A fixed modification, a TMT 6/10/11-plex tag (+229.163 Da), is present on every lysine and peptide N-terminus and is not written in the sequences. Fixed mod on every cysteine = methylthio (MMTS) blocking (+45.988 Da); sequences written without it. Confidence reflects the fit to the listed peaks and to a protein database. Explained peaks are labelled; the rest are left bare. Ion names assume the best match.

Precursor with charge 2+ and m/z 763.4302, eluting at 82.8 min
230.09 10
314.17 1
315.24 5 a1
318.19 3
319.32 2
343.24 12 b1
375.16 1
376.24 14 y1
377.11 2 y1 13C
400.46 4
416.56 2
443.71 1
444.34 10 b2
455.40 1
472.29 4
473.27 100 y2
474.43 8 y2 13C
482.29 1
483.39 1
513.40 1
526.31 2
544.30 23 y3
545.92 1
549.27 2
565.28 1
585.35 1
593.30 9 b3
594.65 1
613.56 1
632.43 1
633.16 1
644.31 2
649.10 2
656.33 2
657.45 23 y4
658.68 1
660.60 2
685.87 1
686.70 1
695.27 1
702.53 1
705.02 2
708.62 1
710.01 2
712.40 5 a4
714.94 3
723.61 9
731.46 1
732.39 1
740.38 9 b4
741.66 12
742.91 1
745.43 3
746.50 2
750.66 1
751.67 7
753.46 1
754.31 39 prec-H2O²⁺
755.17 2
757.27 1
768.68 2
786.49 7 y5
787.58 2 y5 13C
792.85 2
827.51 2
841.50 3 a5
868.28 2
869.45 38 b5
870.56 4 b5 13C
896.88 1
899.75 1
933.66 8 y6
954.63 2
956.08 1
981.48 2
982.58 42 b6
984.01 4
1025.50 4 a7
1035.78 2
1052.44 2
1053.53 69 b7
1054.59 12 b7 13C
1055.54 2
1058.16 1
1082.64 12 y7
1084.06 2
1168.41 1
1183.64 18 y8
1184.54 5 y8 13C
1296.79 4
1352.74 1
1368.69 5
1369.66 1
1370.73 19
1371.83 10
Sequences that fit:
- LTCFELAPK, 99%
Mass error: +0.6 ppm; Share of listed intensity explained: 73%; Backbone bonds with an ion: 8 of 8; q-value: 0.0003; Observed mass: 1524.846 Da; Order not shown by the fragments: none

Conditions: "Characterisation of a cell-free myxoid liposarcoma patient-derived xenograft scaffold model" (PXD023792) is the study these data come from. Origin (species): Homo sapiens. The study builds a cell-free 3D model of myxoid liposarcoma by decellularising patient-derived xenograft tumours grown in nude mice. Mass spectrometry characterised the protein composition of the scaffolds (four replicates), which were then repopulated with sarcoma cells with or without FUS::DDIT3 expression and studied by RNA sequencing. Experimental condition: material: decellularised tumour scaffold; clinical group: myxoid liposarcoma. Enzymatic digestion was performed using trypsin. Setup: Orbitrap Fusion, CID. Fragment tolerance: 0.5 m/z.